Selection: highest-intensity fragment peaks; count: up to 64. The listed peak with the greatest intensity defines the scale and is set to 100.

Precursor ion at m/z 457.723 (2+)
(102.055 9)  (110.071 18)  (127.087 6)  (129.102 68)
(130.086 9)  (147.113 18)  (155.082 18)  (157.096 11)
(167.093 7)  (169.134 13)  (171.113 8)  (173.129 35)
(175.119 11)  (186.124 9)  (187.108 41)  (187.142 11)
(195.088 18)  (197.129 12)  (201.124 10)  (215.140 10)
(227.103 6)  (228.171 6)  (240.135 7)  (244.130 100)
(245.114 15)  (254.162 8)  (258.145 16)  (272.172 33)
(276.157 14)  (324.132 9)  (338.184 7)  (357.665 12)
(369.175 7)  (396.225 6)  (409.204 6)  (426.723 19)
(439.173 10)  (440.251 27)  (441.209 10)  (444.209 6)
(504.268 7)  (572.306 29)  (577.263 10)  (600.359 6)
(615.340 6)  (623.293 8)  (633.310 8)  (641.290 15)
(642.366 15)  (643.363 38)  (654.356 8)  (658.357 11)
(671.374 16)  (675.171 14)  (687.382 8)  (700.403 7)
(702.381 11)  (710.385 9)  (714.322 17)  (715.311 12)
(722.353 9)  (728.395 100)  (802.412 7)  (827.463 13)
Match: TVHWDEK
ID confidence: 25%
Explained peaks:
(102.055 9) [immonium E]  (110.071 18) [immonium H]  (127.087 6) [?]  (129.102 68) [y1-H2O+]
(130.086 9) [y1-NH3+]  (147.113 18) [y1+]  (155.082 18) [?]  (157.096 11) [?]
(167.093 7) [?]  (169.134 13) [?]  (171.113 8) [?]  (173.129 35) [a2+]
(175.119 11) [?]  (186.124 9) [?]  (187.108 41) [?]  (187.142 11) [?]
(195.088 18) [?]  (197.129 12) [?]  (201.124 10) [b2+]  (215.140 10) [?]
(227.103 6) [?]  (228.171 6) [?]  (240.135 7) [?]  (244.130 100) [?]
(245.114 15) [?]  (254.162 8) [?]  (258.145 16) [y2-H2O+]  (272.172 33) [?]
(276.157 14) [y2+]  (324.132 9) [?]  (338.184 7) [b3+]  (357.665 12) [y5++]
(369.175 7) [?]  (396.225 6) [?]  (409.204 6) [?]  (426.723 19) [?]
(439.173 10) [?]  (440.251 27) [?]  (441.209 10) [?]  (444.209 6) [?]
(504.268 7) [?]  (572.306 29) [?]  (577.263 10) [y4+]  (600.359 6) [?]
(615.340 6) [?]  (623.293 8) [?]  (633.310 8) [?]  (641.290 15) [?]
(642.366 15) [?]  (643.363 38) [?]  (654.356 8) [?]  (658.357 11) [?]
(671.374 16) [?]  (675.171 14) [?]  (687.382 8) [?]  (700.403 7) [?]
(702.381 11) [?]  (710.385 9) [?]  (714.322 17) [y5+]  (715.311 12) [?]
(722.353 9) [?]  (728.395 100) [?]  (802.412 7) [?]  (827.463 13) [?]

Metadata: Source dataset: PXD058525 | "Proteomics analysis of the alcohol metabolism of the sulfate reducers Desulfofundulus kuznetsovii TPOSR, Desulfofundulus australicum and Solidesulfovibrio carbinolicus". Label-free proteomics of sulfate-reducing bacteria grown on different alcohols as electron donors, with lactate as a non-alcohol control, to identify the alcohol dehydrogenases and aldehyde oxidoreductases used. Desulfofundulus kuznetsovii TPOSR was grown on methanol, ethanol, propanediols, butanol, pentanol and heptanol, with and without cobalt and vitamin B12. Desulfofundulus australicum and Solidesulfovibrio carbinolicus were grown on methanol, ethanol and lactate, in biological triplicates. Sample conditions: organism: Desulfofundulus kuznetsovii; strain: TPOSR; material: cells; genotype: wild type; treatment: electron donor: lactate (control); dose: 20 mM; time: mid-exponential phase; setting: 55 °C. The sample was digested using trypsin. Fragmentation was carried out by HCD, with Orbitrap Exploris 480 as the instrument.